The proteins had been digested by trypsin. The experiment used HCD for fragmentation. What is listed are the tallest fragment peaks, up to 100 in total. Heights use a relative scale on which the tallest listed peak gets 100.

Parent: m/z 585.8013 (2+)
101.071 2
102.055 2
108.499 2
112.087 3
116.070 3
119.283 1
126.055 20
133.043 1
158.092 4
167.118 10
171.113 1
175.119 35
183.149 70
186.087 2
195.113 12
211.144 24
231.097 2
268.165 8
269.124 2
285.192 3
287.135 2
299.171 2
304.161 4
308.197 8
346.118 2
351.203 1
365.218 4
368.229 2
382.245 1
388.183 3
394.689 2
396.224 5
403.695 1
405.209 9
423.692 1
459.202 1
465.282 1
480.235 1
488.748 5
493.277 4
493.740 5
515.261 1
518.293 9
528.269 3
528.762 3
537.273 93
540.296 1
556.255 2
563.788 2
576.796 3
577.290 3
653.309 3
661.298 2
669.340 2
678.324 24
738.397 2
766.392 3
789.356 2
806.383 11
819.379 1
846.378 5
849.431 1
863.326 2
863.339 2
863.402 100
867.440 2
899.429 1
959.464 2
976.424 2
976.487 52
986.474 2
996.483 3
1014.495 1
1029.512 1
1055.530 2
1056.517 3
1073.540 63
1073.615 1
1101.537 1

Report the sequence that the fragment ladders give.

Precursor m/z 585.8013, charge 2+, neutral mass 1169.588 Da.

For the y series, read from the C-terminus and start from water plus a proton (19.018):
y1 175.119: +156.101 = R
y2 304.161: +129.042 = E
y3 405.209: +101.048 = T
y4 518.293: +113.084 = L/I
y5 678.324: +160.031 = C(+57.02)
y6 806.383: +128.059 = Q
y7 863.402: +57.019 = G
y8 976.487: +113.085 = L/I
y9 1073.540: +97.053 = P
From the last y ion to the intact peptide (MH+): 97.06 = P

Starting from a proton (1.007), the b series reads from the N-terminus:
b2 195.113: +194.106 = maybe P + P
b3 308.197: +113.084 = L/I
b4 365.218: +57.021 = G
b5 493.277: +128.059 = Q
b6 653.309: +160.032 = C(+57.02)
b7 766.392: +113.083 = L/I
b8 867.440: +101.048 = T
b9 996.483: +129.043 = E
Whole peptide (MH+, less water) minus the last b ion: 156.10 = R

The match is the peptide PPLGQC[Carbamidomethyl]LTER. Its calculated mass is 1169.586 Da. The mass differences alone cannot distinguish L from I.

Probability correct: 0.99
Peak annotations:
  101.071 imm Q
  102.055 imm E
  112.087 imm R-NH3
  133.043 imm C(cam)
  158.092 y1-NH3
  167.118 a2
  171.113 int(LG)
  175.119 y1
  183.149 int(PL-CO)
  186.087 int(GQ)
  195.113 b2
  211.144 int(PL)
  231.097 int(TE)
  268.165 int(PLG)
  287.135 y2-NH3
  299.171 int(LGQ)
  304.161 y2
  308.197 b3
  346.118 int(GQC[Carbamidomethyl])
  365.218 b4
  388.183 y3-NH3
  394.689 y6-H2O²⁺
  396.224 int(PLGQ)
  403.695 y6²⁺
  405.209 y3
  423.692 y7-NH3²⁺
  459.202 int(LGQC[Carbamidomethyl])
  465.282 a5
  480.235 y8-NH3²⁺
  488.748 y8²⁺
  493.277 b5
  518.293 y4
  528.269 y9-H2O²⁺
  528.762 y9-NH3²⁺
  537.273 y9²⁺
  556.255 int(PLGQC[Carbamidomethyl])
  576.796 prec-H2O²⁺
  577.290 prec-NH3²⁺
  653.309 b6
  661.298 y5-NH3
  669.340 int(PLGQC[Carbamidomethyl]L)
  678.324 y5
  738.397 a7
  766.392 b7
  789.356 y6-NH3
  806.383 y6
  846.378 y7-NH3
  849.431 b8-H2O
  863.402 y7
  867.440 b8
  959.464 y8-NH3
  976.487 y8
  996.483 b9
  1055.530 y9-H2O
  1056.517 y9-NH3
  1073.540 y9